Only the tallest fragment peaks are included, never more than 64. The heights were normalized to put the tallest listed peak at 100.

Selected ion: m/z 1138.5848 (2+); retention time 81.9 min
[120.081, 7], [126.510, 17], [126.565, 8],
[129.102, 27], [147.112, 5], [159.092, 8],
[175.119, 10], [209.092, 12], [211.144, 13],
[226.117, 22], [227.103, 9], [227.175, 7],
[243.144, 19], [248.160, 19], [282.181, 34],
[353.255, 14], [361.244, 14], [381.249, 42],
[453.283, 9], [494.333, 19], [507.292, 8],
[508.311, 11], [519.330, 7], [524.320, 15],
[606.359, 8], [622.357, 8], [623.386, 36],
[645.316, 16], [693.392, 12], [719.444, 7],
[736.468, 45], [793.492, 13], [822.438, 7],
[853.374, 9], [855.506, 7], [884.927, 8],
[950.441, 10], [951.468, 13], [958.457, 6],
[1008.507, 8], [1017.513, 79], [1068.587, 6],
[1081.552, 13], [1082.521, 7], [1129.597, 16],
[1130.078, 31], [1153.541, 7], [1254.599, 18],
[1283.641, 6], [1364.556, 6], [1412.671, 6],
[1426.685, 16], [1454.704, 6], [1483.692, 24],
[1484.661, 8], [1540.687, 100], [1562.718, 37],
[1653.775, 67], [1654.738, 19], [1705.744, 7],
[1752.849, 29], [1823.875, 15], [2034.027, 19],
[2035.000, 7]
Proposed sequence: NKPLAVIGGGDTAMEEANFLTK
How sure: 99%
Formula: C99H162N26O33S | Calculated monoisotopic mass: 2275.1518 Da | Precursor mass error: +1.4 ppm | Intensity explained: 74% | Precursor neutral mass: 2275.155 Da | Residues whose order the peaks leave open: P3-L4, G9-D11
Matched peaks: 1540.687 y15; 1017.513 y20++; 1653.775 y16; 736.468 b7; 381.249 PLAV internal; 623.386 b6; 282.181 PLA internal; 1130.078 precursor-NH3++; 1752.849 y17; 129.102 y1-H2O; 226.117 b2-NH3; 243.144 b2; 248.160 y2; 494.333 PLAVI internal; 2034.027 y20; 1254.599 y11; 1823.875 y18; 524.320 b5; 361.244 y3; 211.144 PL internal; 793.492 b8; 951.468 y8; 1081.552 y21++; 693.392 y6; 508.311 y4; 453.283 b4; 622.357 y5; 507.292 b5-NH3; 884.927 b18++; 606.359 b6-NH3; 1008.507 y20-H2O++; 719.444 b7-NH3; 1153.541 y10; 1082.521 y9; 120.081 immonium F; 822.438 y7; 958.457 b19++; 147.112 y1

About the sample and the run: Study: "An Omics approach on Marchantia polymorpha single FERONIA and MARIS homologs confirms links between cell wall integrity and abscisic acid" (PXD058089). The biological material was derived from Marchantia polymorpha. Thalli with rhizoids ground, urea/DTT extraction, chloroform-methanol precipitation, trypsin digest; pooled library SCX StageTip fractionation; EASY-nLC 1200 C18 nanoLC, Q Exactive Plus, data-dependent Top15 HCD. Sample details: run type: fraction series; material: thallus with rhizoids; pooled conditions: Tak-1, Tak-2, Mpfer-1, Mpmri-1; extract: strong cation exchange fractionation; fraction: SCX fraction 8. Digest: trypsin. Instrument: Q Exactive Plus; fragmentation: HCD.